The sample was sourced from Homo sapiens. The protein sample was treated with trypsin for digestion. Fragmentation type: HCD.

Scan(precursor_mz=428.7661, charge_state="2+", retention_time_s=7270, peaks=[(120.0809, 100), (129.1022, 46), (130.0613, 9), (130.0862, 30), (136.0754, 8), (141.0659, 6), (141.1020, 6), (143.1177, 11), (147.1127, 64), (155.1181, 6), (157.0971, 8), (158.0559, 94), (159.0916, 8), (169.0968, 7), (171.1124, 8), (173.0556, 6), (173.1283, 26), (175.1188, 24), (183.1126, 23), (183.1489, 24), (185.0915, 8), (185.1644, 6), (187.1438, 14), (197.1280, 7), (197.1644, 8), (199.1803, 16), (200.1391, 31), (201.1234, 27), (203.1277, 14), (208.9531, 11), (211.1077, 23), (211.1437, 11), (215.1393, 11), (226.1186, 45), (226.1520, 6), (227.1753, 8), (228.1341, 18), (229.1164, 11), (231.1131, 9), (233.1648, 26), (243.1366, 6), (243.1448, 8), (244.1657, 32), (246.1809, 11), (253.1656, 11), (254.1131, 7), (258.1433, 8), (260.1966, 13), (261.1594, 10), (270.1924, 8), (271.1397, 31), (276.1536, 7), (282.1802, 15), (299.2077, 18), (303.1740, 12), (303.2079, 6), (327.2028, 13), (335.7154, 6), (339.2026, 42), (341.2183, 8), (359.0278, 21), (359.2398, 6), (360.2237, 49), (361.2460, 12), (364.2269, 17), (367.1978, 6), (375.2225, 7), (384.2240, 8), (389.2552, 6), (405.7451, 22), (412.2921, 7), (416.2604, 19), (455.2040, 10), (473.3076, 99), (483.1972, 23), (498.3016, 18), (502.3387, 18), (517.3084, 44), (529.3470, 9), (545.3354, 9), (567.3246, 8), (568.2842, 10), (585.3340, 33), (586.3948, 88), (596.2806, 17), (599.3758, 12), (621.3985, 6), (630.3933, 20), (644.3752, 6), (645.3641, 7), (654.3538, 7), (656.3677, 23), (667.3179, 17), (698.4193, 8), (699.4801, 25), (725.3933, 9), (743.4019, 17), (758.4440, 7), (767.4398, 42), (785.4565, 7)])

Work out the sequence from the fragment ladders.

With a charge of 2+, the precursor at m/z 428.7661 amounts to 855.518 Da as a neutral molecule.

y ions, from the C-terminus, starting at water plus a proton (19.018):
y1 147.1127: +128.0949 = K
y2 246.1809: +99.0682 = V
y ion 360.2237: +114.0428 = tentatively N, or G + G
y ion 473.3076: +113.0839 = L/I
y ion 586.3948: +113.0872 = L/I
y ion 699.4801: +113.0853 = L/I
Delta (MH+ - last y): 157.04 = N with the terminal +43.01

b series from the N-terminal end, starting value H+ (1.007):
b1 158.0559: +157.0486 = N with the terminal +43.01
b2 271.1397: +113.0838 = L/I
b3 384.2240: +113.0843 = L/I

That gives [Carbamyl]-NLLL[gap 114.0428]VK; these steps do not settle the rest. Any L could be I.

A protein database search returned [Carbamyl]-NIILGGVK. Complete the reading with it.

GG accounts for the 114.0428 gap (calc. 114.043).
Total: 855.518 Da calculated, 855.518 Da from the precursor.

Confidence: very likely, 85%
Assignments: y1-H2O (129.1022), a1 (130.0613), y1-NH3 (130.0862), y1 (147.1127), b1 (158.0559), int. LGG (228.1341), a2 (243.1448), y2 (246.1809), b2-NH3 (254.1131), b2 (271.1397), int. LGGV (327.2028), int. ILGG (341.2183), y4 (360.2237), b3-NH3 (367.1978), b3 (384.2240), y5 (473.3076), y6 (586.3948), y7 (699.4801)